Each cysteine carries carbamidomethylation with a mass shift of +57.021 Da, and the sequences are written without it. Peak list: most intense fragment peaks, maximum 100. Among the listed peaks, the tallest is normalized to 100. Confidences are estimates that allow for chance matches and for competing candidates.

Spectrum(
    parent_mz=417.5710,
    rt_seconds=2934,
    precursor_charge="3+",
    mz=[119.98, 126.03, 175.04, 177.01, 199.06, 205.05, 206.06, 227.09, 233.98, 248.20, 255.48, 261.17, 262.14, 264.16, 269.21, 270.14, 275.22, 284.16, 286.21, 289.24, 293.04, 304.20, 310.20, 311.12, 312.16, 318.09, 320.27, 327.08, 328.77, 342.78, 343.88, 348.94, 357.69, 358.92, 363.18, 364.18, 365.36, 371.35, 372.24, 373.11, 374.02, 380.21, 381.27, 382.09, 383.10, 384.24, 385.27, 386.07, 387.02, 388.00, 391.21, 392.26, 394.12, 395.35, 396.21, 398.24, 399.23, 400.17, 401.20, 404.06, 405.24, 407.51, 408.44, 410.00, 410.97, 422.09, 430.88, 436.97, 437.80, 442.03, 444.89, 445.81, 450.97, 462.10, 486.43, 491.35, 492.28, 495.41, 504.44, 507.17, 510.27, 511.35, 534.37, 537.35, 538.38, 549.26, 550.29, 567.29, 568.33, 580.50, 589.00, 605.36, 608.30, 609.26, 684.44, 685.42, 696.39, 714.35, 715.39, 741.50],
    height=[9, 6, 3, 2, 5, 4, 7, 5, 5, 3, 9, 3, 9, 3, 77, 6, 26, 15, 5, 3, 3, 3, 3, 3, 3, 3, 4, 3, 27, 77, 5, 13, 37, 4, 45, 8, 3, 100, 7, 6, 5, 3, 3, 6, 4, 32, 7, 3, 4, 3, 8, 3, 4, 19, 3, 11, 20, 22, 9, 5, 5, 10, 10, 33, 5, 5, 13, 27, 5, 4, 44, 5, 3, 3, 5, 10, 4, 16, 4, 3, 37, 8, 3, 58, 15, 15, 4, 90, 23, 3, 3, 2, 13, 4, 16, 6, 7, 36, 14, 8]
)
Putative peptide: (+42.01)-RLPKFGFTSR
P(correct): 0.70
Not ruled out: RLPK(+42.01)FGFTSR (prob. 0.30)
Positional isomers that this scan does not fully resolve.
Assignments, taking the likeliest candidate: 119.98 is imm. F, 175.04 is y1, 199.06 is b1, 262.14 is y2, 269.21 is b4 2+, 284.16 is y5 2+ or a2, 342.78 is b5 2+, 357.69 is y6 2+, 363.18 is y3, 364.18 is y3 13C, 371.35 is b6 2+, 381.27 is a3, 444.89 is b7 2+, 495.41 is b8 2+, 510.27 is y4, 511.35 is y4 13C, 537.35 is b4, 538.38 is b4 13C, 549.26 is y5-H2O, 567.29 is y5, 568.33 is y5 13C, 684.44 is b5, 685.42 is b5 13C, 714.35 is y6, 715.39 is y6 13C, 741.50 is b6

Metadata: For digestion, trypsin was used. Recorded with CID fragmentation (instrument: LTQ Orbitrap Elite). Fragment tolerance: 0.5 m/z.